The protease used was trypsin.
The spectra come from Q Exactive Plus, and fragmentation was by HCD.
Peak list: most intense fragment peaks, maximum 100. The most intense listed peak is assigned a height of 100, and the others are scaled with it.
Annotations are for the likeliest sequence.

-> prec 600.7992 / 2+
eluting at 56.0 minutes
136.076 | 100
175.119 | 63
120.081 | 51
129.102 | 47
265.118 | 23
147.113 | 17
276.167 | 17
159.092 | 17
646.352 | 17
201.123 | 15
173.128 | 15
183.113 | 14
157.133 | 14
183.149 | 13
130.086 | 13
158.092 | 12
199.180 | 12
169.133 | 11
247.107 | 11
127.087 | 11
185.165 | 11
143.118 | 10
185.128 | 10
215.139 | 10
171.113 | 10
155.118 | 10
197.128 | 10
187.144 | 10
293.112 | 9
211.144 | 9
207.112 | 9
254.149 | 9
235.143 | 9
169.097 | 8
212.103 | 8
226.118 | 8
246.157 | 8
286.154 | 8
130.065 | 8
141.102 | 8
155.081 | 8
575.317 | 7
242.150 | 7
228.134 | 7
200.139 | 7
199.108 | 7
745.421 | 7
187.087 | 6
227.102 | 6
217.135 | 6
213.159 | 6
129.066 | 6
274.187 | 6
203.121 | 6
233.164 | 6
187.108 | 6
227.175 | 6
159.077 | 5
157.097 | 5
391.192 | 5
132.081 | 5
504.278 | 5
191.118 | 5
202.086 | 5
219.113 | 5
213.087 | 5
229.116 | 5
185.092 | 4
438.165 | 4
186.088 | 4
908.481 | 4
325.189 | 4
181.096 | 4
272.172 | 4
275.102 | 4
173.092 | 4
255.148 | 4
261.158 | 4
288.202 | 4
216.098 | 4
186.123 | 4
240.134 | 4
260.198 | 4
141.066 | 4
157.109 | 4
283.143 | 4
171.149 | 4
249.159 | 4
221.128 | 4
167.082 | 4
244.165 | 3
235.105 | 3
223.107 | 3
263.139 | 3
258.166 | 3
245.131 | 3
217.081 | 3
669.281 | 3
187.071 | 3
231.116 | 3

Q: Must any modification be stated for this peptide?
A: No, none to report.

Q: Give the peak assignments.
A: 175.119 y1 +R, 391.192 y3 +TD, 504.278 y4 +L, 575.317 y5 +A, 646.352 y6 +A, 745.421 y7 +V, 908.481 y8 +Y, 293.112 b2 +EY, 157.109 y1-H2O, 158.092 y1-NH3, 275.102 b2-H2O, 438.165 b3-H2O, 265.118 a2, 242.150 internal VAA, 136.076 Y immonium

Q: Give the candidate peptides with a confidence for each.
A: EYYVAALTDR
Estimated confidence: almost certain
Runners-up: none

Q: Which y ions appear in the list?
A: y1, y3, y4, y5, y6, y7 and y8.

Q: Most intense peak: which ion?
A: The peak at m/z 136.076 is assigned to Y immonium, which represents the immonium ion of tyrosine.

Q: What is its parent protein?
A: Succinate--CoA ligase [ADP-forming] subunit beta (sucC, A0A5S4EGN4, Candidatus Accumulibacter), residues 107 to 116.